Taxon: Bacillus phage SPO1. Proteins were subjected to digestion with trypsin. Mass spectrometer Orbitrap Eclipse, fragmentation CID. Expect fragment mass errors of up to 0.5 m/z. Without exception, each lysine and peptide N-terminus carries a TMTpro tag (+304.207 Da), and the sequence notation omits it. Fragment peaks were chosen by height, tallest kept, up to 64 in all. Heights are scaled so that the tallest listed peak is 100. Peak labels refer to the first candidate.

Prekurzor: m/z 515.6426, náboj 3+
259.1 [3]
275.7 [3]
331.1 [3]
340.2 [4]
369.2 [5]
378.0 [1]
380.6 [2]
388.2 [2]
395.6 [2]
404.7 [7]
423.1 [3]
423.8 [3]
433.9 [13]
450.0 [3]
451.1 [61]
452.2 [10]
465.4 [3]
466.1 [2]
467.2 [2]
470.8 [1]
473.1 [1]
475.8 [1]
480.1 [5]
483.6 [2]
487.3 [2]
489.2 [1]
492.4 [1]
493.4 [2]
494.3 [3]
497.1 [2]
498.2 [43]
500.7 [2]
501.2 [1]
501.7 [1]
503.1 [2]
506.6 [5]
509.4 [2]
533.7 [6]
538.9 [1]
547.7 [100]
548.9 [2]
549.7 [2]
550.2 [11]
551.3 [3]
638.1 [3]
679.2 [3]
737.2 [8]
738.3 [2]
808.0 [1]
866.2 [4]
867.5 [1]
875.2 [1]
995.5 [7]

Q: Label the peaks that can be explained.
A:
| m/z | ion |
|---|---|
| 275.7 | y2(2+) |
| 340.2 | y3(2+) |
| 369.2 | b4(2+) |
| 404.7 | y4(2+) |
| 433.9 | b5(2+) |
| 451.1 | y1 |
| 452.2 | y1+i |
| 498.2 | b6(2+) |
| 547.7 | b7(2+) |
| 550.2 | y2 |
| 551.3 | y2+i |
| 638.1 | b3 |
| 679.2 | y3 |
| 737.2 | b4 |
| 738.3 | b4+i |
| 866.2 | b5 |
| 995.5 | b6 |

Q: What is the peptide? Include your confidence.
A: VSFVEEVK, probability 0.99